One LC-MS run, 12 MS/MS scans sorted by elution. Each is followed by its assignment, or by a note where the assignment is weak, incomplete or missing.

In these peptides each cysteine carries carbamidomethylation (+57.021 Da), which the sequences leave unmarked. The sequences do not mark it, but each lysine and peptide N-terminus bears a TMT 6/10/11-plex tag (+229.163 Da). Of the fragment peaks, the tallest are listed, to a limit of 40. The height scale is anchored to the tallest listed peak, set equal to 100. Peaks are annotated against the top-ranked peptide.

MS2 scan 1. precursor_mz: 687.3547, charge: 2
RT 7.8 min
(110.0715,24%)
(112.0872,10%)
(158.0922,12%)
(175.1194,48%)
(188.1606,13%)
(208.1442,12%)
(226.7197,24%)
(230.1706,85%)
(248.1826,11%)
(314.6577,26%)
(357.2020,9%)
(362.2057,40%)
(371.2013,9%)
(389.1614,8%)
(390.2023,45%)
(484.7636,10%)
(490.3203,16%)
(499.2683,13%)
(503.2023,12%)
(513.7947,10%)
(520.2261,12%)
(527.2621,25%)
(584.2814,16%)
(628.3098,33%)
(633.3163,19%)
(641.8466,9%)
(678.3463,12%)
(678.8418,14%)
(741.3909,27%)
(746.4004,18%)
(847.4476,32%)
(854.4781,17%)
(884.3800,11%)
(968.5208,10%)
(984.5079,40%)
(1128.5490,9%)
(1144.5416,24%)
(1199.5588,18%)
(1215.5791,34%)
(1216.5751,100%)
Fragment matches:
| m/z | ion |
|---|---|
| 175.1194 | y1 +R |
| 520.2261 | y4 +NCA |
| 633.3163 | y5 +L |
| 746.4004 | y6 +I |
| 847.4476 | y7 +T |
| 984.5079 | y8 +H |
| 390.2023 | b1 +C |
| 527.2621 | b2 +H |
| 628.3098 | b3 +T |
| 741.3909 | b4 +I |
| 371.2013 | b4 2+ |
| 854.4781 | b5 +L |
| 968.5208 | b6 +N |
| 484.7636 | b6 2+ |
| 1128.5490 | b7 +C |
| 158.0922 | y1-NH3 |
| 389.1614 | y3-NH3 |
| 503.2023 | y4-NH3 |
| 362.2057 | a1 |
| 499.2683 | a2 |
| 678.3463 | precursor-H2O 2+ |
| 678.8418 | precursor-NH3 2+ |
| 110.0715 | imm(H) |
| 112.0872 | imm(R-NH3) |
| 230.1706 | cleaved tag |
Putative peptide: CHTILNCAR
Reliability: probable
Next best: none found
Monoisotopic mass: 1372.6907 Da | Neutral mass: 1372.695 Da

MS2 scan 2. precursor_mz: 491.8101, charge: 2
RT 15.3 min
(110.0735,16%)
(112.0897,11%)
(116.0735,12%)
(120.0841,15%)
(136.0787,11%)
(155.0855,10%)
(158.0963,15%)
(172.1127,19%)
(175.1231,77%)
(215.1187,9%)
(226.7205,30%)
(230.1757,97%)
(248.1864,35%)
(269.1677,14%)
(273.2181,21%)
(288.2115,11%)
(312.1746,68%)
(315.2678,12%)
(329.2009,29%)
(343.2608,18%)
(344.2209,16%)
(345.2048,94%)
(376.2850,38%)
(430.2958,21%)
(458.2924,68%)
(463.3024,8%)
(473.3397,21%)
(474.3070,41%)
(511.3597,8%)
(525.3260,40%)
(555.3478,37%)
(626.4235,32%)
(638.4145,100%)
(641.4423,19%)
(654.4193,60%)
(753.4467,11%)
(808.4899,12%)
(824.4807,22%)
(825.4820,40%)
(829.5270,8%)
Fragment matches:
| m/z | ion |
|---|---|
| 175.1231 | y1 +R |
| 329.2009 | y3 +PG |
| 525.3260 | y5 +PV |
| 638.4145 | y6 +L |
| 345.2048 | b1 +D |
| 458.2924 | b2 +L |
| 555.3478 | b3 +P |
| 654.4193 | b4 +V |
| 808.4899 | b6 +PG |
| 158.0963 | y1-NH3 |
| 215.1187 | y2-NH3 |
| 312.1746 | y3-NH3 |
| 430.2958 | a2 |
| 626.4235 | a4 |
| 155.0855 | int PG |
| 112.0897 | imm(R-NH3) |
| 230.1757 | cleaved tag |
Putative peptide: DLPVPGR
Reliability: confident
Next best: none found
Monoisotopic mass: 981.5810 Da | Neutral mass: 981.606 Da

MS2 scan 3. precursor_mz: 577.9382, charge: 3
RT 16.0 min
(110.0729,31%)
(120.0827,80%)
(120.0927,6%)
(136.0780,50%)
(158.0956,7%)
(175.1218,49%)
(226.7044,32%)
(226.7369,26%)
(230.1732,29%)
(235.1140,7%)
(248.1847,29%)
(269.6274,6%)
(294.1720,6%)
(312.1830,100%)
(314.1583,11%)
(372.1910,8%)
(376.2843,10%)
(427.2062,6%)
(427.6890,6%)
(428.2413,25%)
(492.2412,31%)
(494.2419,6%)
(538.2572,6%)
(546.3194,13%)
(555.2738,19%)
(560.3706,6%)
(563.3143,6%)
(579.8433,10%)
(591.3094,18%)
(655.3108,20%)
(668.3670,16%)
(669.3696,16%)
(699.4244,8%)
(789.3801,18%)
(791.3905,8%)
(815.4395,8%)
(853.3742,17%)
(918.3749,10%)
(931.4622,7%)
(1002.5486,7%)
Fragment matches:
| m/z | ion |
|---|---|
| 175.1218 | y1 +R |
| 312.1830 | y2 +H |
| 427.2062 | y3 +D |
| 555.2738 | y4 +Q |
| 668.3670 | y5 +I |
| 815.4395 | y6 +F |
| 492.2412 | b2 +M[Oxidation]D |
| 655.3108 | b3 +Y |
| 158.0956 | y1-NH3 |
| 294.1720 | y2-H2O |
| 538.2572 | y4-NH3 |
| 269.6274 | y4-NH3 2+ |
| 428.2413 | b2-CH4SO |
| 591.3094 | b3-CH4SO |
| 853.3742 | b5-CH4SO |
| 494.2419 | int IQDH |
| 110.0729 | imm(H) |
| 120.0827 | imm(F) |
| 136.0780 | imm(Y) |
| 230.1732 | cleaved tag |
Putative peptide: M[Oxidation]DYM[Oxidation]DFIQDHR
Reliability: confident
Next best: none found
Monoisotopic mass: 1730.7595 Da | Neutral mass: 1730.793 Da

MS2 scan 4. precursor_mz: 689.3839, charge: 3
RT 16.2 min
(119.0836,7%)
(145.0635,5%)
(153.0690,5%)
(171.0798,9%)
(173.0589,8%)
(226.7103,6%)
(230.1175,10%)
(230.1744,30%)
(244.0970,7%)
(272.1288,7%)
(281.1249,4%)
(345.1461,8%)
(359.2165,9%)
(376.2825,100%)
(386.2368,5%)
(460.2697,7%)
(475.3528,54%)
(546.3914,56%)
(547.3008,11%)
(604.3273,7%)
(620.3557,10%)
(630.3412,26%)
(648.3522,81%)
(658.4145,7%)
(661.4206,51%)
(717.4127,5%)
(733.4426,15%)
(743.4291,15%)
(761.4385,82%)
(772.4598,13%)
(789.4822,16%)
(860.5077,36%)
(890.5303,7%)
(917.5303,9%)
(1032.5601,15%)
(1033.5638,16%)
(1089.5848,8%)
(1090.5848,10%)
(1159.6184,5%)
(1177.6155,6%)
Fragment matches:
| m/z | ion |
|---|---|
| 376.2825 | y1 +K |
| 475.3528 | y2 +V |
| 546.3914 | y3 +A |
| 661.4206 | y4 +D |
| 789.4822 | y5 +Q |
| 890.5303 | y6 +T |
| 359.2165 | b1 +E |
| 460.2697 | b2 +T |
| 547.3008 | b3 +S |
| 648.3522 | b4 +T |
| 761.4385 | b5 +I |
| 860.5077 | b6 +V |
| 917.5303 | b7 +G |
| 1032.5601 | b8 +D |
| 1089.5848 | b9 +G |
| 772.4598 | y5-NH3 |
| 386.2368 | y5-H2O 2+ |
| 630.3412 | b4-H2O |
| 743.4291 | b5-H2O |
| 620.3557 | a4 |
| 733.4426 | a5 |
| 1033.5638 | precursor 2+ |
| 145.0635 | int GS |
| 173.0589 | int GD |
| 230.1175 | int TQ |
| 244.0970 | int QD |
| 272.1288 | int VGD |
| 345.1461 | int TQD |
| 230.1744 | cleaved tag |
| 1090.5848 | b9 isotope |
Putative peptide: ETSTIVGDGSTQDAVK
Reliability: confident
Next best: none found
Monoisotopic mass: 2065.0945 Da | Neutral mass: 2065.130 Da

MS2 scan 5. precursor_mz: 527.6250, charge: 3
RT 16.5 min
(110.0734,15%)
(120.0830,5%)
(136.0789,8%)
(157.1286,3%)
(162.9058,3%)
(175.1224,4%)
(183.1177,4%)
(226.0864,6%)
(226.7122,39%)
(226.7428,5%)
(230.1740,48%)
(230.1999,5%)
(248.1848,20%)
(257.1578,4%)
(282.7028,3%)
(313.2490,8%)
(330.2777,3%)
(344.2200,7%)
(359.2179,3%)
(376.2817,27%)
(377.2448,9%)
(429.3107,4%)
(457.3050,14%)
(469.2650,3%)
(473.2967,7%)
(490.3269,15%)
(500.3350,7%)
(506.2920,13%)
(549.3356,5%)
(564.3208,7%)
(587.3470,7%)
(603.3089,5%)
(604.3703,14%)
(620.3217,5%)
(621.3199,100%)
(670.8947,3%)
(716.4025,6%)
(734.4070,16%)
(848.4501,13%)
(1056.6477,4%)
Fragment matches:
| m/z | ion |
|---|---|
| 376.2817 | y1 +K |
| 490.3269 | y2 +N |
| 604.3703 | y3 +N |
| 377.2448 | b1 +F |
| 506.2920 | b2 +E |
| 621.3199 | b3 +D |
| 734.4070 | b4 +I |
| 848.4501 | b5 +N |
| 473.2967 | y2-NH3 |
| 587.3470 | y3-NH3 |
| 603.3089 | b3-H2O |
| 120.0830 | imm(F) |
| 230.1740 | cleaved tag |
Putative peptide: FEDINENNK
Reliability: confident
Next best: none found
Monoisotopic mass: 1579.8248 Da | Neutral mass: 1579.853 Da

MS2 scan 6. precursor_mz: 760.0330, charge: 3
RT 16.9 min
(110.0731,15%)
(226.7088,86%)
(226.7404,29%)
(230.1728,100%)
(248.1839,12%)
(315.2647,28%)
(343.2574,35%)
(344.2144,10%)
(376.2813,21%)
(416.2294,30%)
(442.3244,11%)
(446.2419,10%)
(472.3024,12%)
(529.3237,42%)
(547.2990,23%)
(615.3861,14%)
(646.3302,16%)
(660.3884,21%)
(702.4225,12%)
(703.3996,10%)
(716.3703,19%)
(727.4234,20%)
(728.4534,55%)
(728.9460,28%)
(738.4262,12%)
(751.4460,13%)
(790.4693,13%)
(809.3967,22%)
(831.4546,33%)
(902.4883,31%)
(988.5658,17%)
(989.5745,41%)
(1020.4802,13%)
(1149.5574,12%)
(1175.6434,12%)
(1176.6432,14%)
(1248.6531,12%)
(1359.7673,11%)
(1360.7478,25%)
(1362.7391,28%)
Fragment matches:
| m/z | ion |
|---|---|
| 446.2419 | b2 +DT |
| 547.2990 | b3 +T |
| 660.3884 | b4 +L |
| 831.4546 | b6 +NG |
| 902.4883 | b7 +A |
| 416.2294 | y4-CH4SO |
| 646.3302 | y6-CH4SO |
| 809.3967 | y7-CH4SO |
| 230.1728 | cleaved tag |
Putative peptide: DTTLNGAVEQM[Oxidation]YTEM[Oxidation]ASR
Reliability: probable
Next best: none found
Monoisotopic mass: 2277.0456 Da | Neutral mass: 2277.077 Da

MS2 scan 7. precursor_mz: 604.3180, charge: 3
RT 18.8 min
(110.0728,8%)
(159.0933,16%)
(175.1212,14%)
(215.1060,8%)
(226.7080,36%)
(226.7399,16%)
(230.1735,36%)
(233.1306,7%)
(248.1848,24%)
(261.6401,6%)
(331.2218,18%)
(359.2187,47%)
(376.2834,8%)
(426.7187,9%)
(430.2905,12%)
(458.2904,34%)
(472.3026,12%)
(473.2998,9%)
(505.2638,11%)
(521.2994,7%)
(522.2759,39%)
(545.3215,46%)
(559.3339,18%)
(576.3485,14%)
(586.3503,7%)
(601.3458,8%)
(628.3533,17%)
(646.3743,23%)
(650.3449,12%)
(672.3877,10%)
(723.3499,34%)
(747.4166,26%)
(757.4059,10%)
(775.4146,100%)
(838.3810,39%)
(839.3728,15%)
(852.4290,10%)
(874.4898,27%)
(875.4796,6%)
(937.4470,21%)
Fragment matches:
| m/z | ion |
|---|---|
| 175.1212 | y1 +R |
| 522.2759 | y4 +PYS |
| 261.6401 | y4 2+ |
| 723.3499 | y6 +SN |
| 838.3810 | y7 +D |
| 937.4470 | y8 +V |
| 359.2187 | b1 +E |
| 472.3026 | b2 +L |
| 559.3339 | b3 +S |
| 646.3743 | b4 +S |
| 775.4146 | b5 +E |
| 874.4898 | b6 +V |
| 628.3533 | b4-H2O |
| 757.4059 | b5-H2O |
| 331.2218 | a1 |
| 747.4166 | a5 |
| 215.1060 | int VD |
| 230.1735 | cleaved tag |
| 839.3728 | y7 isotope |
| 875.4796 | b6 isotope |
Putative peptide: ELSSEVVDSNPYSR
Reliability: confident
Next best: none found
Monoisotopic mass: 1809.8948 Da | Neutral mass: 1809.932 Da

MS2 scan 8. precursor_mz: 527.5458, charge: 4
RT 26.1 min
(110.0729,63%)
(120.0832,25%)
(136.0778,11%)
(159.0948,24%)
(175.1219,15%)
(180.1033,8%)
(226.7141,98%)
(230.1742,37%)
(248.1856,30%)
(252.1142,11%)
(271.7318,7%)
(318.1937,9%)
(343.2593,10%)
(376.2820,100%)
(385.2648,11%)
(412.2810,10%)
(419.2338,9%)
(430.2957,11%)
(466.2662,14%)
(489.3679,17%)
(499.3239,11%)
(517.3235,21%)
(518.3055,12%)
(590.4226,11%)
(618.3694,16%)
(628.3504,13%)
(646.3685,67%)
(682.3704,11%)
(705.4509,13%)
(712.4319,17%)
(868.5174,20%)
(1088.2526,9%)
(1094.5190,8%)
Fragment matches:
| m/z | ion |
|---|---|
| 376.2820 | y1 +K |
| 489.3679 | y2 +I |
| 590.4226 | y3 +T |
| 705.4509 | y4 +D |
| 868.5174 | y5 +Y |
| 343.2593 | b1 +L |
| 430.2957 | b2 +S |
| 517.3235 | b3 +S |
| 646.3685 | b4 +E |
| 412.2810 | b2-H2O |
| 499.3239 | b3-H2O |
| 628.3504 | b4-H2O |
| 618.3694 | a4 |
| 252.1142 | int NH |
| 110.0729 | imm(H) |
| 136.0778 | imm(Y) |
| 159.0948 | imm(W) |
| 230.1742 | cleaved tag |
Putative peptide: LSSEVGWNHYDTIK
Reliability: confident
Next best: none found
Monoisotopic mass: 2106.1151 Da | Neutral mass: 2106.154 Da

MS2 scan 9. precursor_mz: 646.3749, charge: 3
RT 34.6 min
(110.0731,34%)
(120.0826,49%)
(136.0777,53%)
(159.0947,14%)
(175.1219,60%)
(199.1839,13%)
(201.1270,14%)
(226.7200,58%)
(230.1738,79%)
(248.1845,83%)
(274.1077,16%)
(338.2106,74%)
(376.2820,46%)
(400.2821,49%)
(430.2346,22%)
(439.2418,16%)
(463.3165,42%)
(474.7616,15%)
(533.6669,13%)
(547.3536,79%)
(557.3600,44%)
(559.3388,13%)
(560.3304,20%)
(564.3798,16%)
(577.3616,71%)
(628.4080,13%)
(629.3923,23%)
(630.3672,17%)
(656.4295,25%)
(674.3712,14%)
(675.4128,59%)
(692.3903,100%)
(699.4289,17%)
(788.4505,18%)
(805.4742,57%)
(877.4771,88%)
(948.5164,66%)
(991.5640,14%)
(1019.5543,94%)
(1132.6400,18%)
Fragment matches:
| m/z | ion |
|---|---|
| 376.2820 | y1 +K |
| 463.3165 | y2 +S |
| 577.3616 | y3 +N |
| 692.3903 | y4 +D |
| 805.4742 | y5 +L |
| 400.2821 | b2 +GL |
| 547.3536 | b3 +F |
| 675.4128 | b4 +Q |
| 877.4771 | b6 +SD |
| 948.5164 | b7 +A |
| 1019.5543 | b8 +A |
| 1132.6400 | b9 +L |
| 560.3304 | y3-NH3 |
| 674.3712 | y4-H2O |
| 788.4505 | y5-NH3 |
| 991.5640 | a8 |
| 274.1077 | int SDA |
| 120.0826 | imm(F) |
| 230.1738 | cleaved tag |
Putative peptide: GLFQSDAALLDNSK
Reliability: confident
Next best: none found
Monoisotopic mass: 1936.0671 Da | Neutral mass: 1936.103 Da

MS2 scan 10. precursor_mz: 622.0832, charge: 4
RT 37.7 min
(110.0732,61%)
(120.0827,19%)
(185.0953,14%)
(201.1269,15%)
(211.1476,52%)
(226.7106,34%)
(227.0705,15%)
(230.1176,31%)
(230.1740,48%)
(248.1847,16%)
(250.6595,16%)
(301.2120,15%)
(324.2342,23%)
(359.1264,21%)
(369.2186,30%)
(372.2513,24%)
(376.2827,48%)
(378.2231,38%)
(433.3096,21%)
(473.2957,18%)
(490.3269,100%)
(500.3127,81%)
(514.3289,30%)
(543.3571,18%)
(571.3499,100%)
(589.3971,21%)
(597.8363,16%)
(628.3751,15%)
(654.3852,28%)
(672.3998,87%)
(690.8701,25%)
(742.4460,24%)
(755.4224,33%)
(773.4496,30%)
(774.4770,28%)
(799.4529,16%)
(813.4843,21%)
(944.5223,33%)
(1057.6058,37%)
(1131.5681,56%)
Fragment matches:
| m/z | ion |
|---|---|
| 376.2827 | y1 +K |
| 490.3269 | y2 +N |
| 514.3289 | b3 +GNL |
| 742.4460 | b5 +ID |
| 813.4843 | b6 +A |
| 944.5223 | b7 +M |
| 1057.6058 | b8 +L |
| 597.8363 | b9 2+ +H |
| 690.8701 | b11 2+ +AD |
| 473.2957 | y2-NH3 |
| 110.0732 | imm(H) |
| 230.1740 | cleaved tag |
Putative peptide: GNLIDAMLHADEEEDINK
Reliability: confident
Next best: none found
Monoisotopic mass: 2484.2572 Da | Neutral mass: 2484.304 Da

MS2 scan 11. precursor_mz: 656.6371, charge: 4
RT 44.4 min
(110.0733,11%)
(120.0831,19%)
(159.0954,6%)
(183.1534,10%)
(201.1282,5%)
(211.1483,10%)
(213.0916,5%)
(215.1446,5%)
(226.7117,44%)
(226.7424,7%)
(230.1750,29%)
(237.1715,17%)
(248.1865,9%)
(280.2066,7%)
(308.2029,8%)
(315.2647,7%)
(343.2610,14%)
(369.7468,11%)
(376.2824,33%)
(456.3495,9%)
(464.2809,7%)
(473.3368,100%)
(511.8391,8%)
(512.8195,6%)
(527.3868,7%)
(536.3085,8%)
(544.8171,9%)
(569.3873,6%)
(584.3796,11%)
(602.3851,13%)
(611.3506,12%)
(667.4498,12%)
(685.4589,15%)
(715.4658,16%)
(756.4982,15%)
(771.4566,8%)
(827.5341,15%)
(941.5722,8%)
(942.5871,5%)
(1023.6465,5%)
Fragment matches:
| m/z | ion |
|---|---|
| 376.2824 | y1 +K |
| 473.3368 | y2 +P |
| 237.1715 | y2 2+ |
| 602.3851 | y3 +E |
| 715.4658 | y4 +L |
| 511.8391 | y7 2+ +PPI |
| 343.2610 | b1 +I |
| 456.3495 | b2 +I |
| 527.3868 | b3 +A |
| 685.4589 | b5 +GT |
| 756.4982 | b6 +A |
| 827.5341 | b7 +A |
| 941.5722 | b8 +N |
| 584.3796 | y3-H2O |
| 667.4498 | b5-H2O |
| 315.2647 | a1 |
| 183.1534 | int PI-CO |
| 211.1483 | int PI |
| 213.0916 | int DP |
| 308.2029 | int PPI |
| 230.1750 | cleaved tag |
| 942.5871 | b8 isotope |
Putative peptide: IIAGTAANM[Oxidation]GIDIDPPILEPK
Reliability: confident
Next best: none found
Monoisotopic mass: 2622.4708 Da | Neutral mass: 2622.519 Da

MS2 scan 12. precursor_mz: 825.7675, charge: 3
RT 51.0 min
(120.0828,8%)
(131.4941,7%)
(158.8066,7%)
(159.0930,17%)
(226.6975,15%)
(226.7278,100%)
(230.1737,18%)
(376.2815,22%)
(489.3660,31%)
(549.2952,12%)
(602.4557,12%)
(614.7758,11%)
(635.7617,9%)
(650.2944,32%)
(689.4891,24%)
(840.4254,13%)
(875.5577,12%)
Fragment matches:
| m/z | ion |
|---|---|
| 376.2815 | y1 +K |
| 489.3660 | y2 +I |
| 602.4557 | y3 +I |
| 689.4891 | y4 +S |
| 875.5577 | y5 +W |
| 549.2952 | b3 +FGD |
| 840.4254 | b5 +YQ |
| 120.0828 | imm(F) |
| 159.0930 | imm(W) |
| 230.1737 | cleaved tag |
Putative peptide: FGDYQCNNAMGLWSIIK
Reliability: possible
Next best: FGDYQCNNAMGLWSLIK [unlikely]
These differ only by I and L, which have the same mass.
Neutral mass: 2474.281 Da

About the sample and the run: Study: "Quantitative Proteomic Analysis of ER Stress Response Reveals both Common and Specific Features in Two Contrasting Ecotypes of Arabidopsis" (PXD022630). Taxonomy: Arabidopsis thaliana. Sample conditions: material: whole seedlings. Protein digestion was performed with trypsin. Acquisition details: instrument Q Exactive, fragmentation HCD.